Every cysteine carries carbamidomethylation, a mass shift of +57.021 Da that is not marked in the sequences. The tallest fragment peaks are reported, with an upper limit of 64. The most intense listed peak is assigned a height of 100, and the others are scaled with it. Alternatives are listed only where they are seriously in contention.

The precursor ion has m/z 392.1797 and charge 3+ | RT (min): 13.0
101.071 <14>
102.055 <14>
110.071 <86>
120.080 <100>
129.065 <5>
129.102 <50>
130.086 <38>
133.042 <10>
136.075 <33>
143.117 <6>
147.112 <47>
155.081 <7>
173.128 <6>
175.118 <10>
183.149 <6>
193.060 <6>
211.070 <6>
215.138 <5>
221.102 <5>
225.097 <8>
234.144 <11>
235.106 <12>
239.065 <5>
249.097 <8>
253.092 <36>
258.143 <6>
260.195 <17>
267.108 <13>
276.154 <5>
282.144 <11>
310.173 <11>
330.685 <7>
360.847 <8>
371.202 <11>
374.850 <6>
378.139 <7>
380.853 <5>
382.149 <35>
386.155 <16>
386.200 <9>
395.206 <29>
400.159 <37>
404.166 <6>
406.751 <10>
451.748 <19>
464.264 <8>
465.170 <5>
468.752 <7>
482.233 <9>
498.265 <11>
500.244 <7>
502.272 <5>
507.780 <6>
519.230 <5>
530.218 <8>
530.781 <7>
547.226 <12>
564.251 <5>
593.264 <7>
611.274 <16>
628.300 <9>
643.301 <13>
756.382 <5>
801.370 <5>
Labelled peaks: {"101.071": "imm(Q)", "102.055": "imm(E)", "110.071": "imm(H)", "120.080": "imm(F)", "129.102": "y1-H2O", "130.086": "y1-NH3", "147.112": "y1", "225.097": "a2", "234.144": "y2", "249.097": "int EH-H2O", "253.092": "b2", "267.108": "int EH", "371.202": "y3", "382.149": "b3-H2O", "400.159": "b3", "482.233": "y4-H2O", "500.244": "y4", "519.230": "y8 2+", "547.226": "b4", "611.274": "y5-NH3", "628.300": "y5"}
Best candidate: HDFFQEHSK [high, 99%]
Chemical formula: C53H71N15O16
Monoisotopic mass: 1173.5203 Da
Mass error: -2.6 ppm
Cleavages seen: 8 of 8
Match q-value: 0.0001
Protein: mRNA (guanine-N(7))-methyltransferase (LOC116289651, A0A6P8HIP5)
Protein positions: 329-337
Observed mass: 1173.517 Da
Residues whose order the peaks leave open: none

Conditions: The sample analysed here came from Actinia fragacea. Sample conditions: extract: SDT buffer protein extract, trypsin digest. Digestion of the proteins employed trypsin. Instrument: Q Exactive HF (fragmentation by HCD).